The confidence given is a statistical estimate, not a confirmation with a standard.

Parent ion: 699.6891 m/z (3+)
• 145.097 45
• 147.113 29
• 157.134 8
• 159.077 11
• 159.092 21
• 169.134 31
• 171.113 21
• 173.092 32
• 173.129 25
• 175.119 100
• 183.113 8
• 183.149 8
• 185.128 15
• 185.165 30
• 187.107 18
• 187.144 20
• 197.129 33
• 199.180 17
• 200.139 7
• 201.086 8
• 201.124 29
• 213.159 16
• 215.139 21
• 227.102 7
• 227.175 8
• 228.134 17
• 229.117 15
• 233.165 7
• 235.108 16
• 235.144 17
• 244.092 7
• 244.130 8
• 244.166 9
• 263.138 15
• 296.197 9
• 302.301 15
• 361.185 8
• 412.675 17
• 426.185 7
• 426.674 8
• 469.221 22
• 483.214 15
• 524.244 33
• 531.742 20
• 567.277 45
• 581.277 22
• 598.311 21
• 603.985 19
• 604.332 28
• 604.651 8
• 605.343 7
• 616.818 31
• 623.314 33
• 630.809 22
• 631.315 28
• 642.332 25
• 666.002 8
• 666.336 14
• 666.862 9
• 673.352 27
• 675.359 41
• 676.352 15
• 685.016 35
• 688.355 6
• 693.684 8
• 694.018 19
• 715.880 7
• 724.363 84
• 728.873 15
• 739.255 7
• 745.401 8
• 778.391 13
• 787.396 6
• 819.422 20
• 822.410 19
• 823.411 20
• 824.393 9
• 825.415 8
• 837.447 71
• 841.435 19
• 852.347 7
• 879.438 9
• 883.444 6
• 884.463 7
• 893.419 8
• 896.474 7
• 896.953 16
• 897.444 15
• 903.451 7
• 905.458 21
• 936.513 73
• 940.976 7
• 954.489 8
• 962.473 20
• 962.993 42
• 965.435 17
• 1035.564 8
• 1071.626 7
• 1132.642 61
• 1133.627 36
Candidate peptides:
1) TADQGDLIIPVVITVYADR, carrying a calcium ion in place of two protons (+37.947 Da) at an undetermined site [highly likely]
Fragment annotation:
- y1 +R, 175.12
- y3 +AD, 361.19
- y4 +Y, 524.24
- y5 +V, 623.31
- y6 +T, 724.36
- y7 +I, 837.45
- y8 +V, 936.51
- y9 +V, 1035.56
- y10 +P, 1132.64
- y15 2+, 841.44
- y16 2+ +Q, 905.46
- y16 3+, 603.99
- y17 2+ +D, 962.99
- y17 3+, 642.33
- b2 +TA, 173.09
- b7, 739.26
- b8 +I, 852.35
- b9 +I, 965.44
- y7-H2O, 819.42
- y16-H2O 2+, 896.47
- y16-NH3 2+, 896.95
- y17-NH3 2+, 954.49
- a2, 145.10
- prec-H2O 3+, 693.68
- prec-NH3 3+, 694.02
- internal-PVV, 296.20

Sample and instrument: The digest was prepared with trypsin.